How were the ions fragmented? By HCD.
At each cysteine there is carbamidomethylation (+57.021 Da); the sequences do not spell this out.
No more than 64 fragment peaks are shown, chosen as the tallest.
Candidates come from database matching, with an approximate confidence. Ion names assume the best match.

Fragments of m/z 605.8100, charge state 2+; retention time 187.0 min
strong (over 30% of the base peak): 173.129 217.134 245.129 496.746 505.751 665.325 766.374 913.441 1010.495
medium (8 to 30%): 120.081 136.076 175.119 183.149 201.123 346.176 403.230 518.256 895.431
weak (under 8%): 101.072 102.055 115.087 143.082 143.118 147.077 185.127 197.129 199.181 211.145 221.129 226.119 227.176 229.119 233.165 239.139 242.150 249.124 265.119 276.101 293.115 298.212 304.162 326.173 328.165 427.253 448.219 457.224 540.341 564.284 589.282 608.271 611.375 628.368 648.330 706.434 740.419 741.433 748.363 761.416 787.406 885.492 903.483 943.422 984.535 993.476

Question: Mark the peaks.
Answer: {"y1": 175.12, "y2": 304.16, "y3": 403.23, "y4": 518.26, "y5": 665.33, "y6": 766.37, "y7": 913.44, "y7++": 457.22, "y8": 1010.50, "y8++": 505.75, "b2": 201.12, "y6-H2O": 748.36, "y7-H2O": 895.43, "y7-H2O++": 448.22, "y8-NH3": 993.48, "y8-H2O++": 496.75, "a2": 173.13, "int. LP-CO": 183.15, "int. LP": 211.15, "int. PF-CO": 217.13, "int. FT-CO": 221.13, "int. VE": 229.12, "int. PF": 245.13, "int. FT": 249.12, "int. PFT-H2O": 328.17, "int. PFT": 346.18, "int. PFTFD": 608.27, "imm E": 102.06, "imm F": 120.08}

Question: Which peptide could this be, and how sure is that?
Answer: {"SLPFTFDVER": "firm"}

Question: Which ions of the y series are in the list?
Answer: y1, y2, y3, y4, y5, y6, y7 and y8.

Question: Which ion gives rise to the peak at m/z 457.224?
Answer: Peak m/z 457.224 -> y7++: the last 7 residues (FTFDVER), charge 2+.